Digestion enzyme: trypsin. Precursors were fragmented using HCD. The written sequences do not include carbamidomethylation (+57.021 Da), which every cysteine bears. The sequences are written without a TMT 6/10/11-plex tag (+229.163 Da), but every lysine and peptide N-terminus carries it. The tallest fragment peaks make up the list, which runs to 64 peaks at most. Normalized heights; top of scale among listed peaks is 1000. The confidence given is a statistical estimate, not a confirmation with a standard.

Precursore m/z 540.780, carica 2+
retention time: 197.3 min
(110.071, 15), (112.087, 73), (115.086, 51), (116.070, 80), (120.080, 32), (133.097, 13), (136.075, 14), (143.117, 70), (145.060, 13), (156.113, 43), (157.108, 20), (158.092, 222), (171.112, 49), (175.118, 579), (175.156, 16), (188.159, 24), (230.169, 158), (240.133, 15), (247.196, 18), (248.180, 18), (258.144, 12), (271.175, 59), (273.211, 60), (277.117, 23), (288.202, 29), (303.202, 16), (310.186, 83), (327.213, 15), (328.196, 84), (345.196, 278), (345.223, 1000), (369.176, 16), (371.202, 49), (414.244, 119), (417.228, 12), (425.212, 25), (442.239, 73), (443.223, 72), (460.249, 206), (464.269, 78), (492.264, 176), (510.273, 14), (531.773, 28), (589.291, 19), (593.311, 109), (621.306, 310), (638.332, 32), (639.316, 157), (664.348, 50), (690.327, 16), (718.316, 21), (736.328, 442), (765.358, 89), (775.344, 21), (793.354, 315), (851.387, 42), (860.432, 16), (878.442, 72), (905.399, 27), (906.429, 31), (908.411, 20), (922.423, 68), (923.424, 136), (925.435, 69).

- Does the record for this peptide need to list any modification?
  Yep: deamidation on N4.

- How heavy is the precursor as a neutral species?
  By the relation M = (m/z − 1.00728) × 2, M is 1079.545 Da.

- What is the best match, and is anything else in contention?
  {"DFEN(+0.98)GLR": 0.99}

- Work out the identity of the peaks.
  imm. R-NH3 = 112.09 | imm. F = 120.08 | internal-GL-CO = 143.12 | y1-H2O = 157.11 | y1-NH3 = 158.09 | internal-GL = 171.11 | y1 = 175.12 | cleaved tag = 230.17 | y2-NH3 = 271.18 | internal-FE = 277.12 | y2 = 288.20 | y3-H2O = 327.21 | y3-NH3 = 328.20 | b1 = 345.20 | y3 = 345.22 | y4-H2O = 442.24 | y4-NH3 = 443.22 | y4 = 460.25 | a2 = 464.27 | b2 = 492.26 | p-H2O(2+) = 531.77 | y5 = 589.29 | a3 = 593.31 | b3 = 621.31 | b4-H2O = 718.32 | b4 = 736.33 | a5 = 765.36 | b5-H2O = 775.34 | b5 = 793.35 | a6 = 878.44 | b6 = 906.43

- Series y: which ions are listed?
  y1, y2, y3, y4 and y5.

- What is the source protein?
  Dynein alpha chain, flagellar outer arm (ODA11, Q39610), residues 983 to 989; number of other genes with the same peptide: 1.

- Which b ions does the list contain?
  b1, b2, b3, b4, b5 and b6.

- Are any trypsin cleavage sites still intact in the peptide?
  Zero missed sites.